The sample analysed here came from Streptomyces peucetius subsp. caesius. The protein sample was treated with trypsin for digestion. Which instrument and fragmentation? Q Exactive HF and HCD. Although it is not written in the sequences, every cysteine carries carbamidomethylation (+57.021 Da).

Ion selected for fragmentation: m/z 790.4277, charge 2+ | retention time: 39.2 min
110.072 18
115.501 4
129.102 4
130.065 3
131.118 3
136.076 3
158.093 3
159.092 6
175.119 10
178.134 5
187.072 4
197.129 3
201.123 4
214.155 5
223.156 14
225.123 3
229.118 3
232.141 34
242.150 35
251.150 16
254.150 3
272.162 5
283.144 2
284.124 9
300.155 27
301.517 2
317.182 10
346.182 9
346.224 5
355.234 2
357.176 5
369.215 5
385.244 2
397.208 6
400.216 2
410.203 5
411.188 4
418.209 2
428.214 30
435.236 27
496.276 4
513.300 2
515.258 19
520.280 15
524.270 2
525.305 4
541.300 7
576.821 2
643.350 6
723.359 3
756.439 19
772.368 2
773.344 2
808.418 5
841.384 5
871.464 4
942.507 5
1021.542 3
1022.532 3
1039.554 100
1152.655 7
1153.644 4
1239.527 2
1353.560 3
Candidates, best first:
- ADIQIPADIKPADGR, probability 0.99
Mods: none | Formula: C68H114N20O23 | Theoretical neutral mass: 1578.8366 Da | Share of listed intensity explained: 68% | Cleavages seen: 12 of 14 | Protein: Phosphoserine aminotransferase (serC, A0ABY6I9B9) | Position in protein: 2-16 | Species: Streptomyces peucetius
Annotation:
110.072 18 unknown
115.501 4 unknown
129.102 4 unknown
130.065 3 unknown
131.118 3 unknown
136.076 3 unknown
158.093 3 y1-NH3
159.092 6 unknown
175.119 10 y1
178.134 5 unknown
187.072 4 b2
197.129 3 unknown
201.123 4 internal-DI-CO
214.155 5 internal-IQ-CO
223.156 14 unknown
225.123 3 unknown
229.118 3 internal-DI
232.141 34 y2
242.150 35 internal-IQ
251.150 16 unknown
254.150 3 unknown
272.162 5 a3
283.144 2 unknown
284.124 9 internal-PAD
300.155 27 b3
301.517 2 unknown
317.182 10 unknown
346.182 9 unknown
346.224 5 unknown
355.234 2 internal-IQI
357.176 5 internal-DIQ
369.215 5 unknown
385.244 2 unknown
397.208 6 internal-IPAD
400.216 2 unknown
410.203 5 b4-H2O
411.188 4 b4-NH3
418.209 2 y4
428.214 30 b4
435.236 27 unknown
496.276 4 unknown
513.300 2 a5
515.258 19 y5
520.280 15 y10²⁺
524.270 2 b5-NH3
525.305 4 internal-PADIK
541.300 7 b5
576.821 2 y11²⁺
643.350 6 y6
723.359 3 unknown
756.439 19 y7
772.368 2 unknown
773.344 2 unknown
808.418 5 unknown
841.384 5 unknown
871.464 4 y8
942.507 5 y9
1021.542 3 y10-H2O
1022.532 3 y10-NH3
1039.554 100 y10
1152.655 7 unknown
1153.644 4 unknown
1239.527 2 unknown
1353.560 3 unknown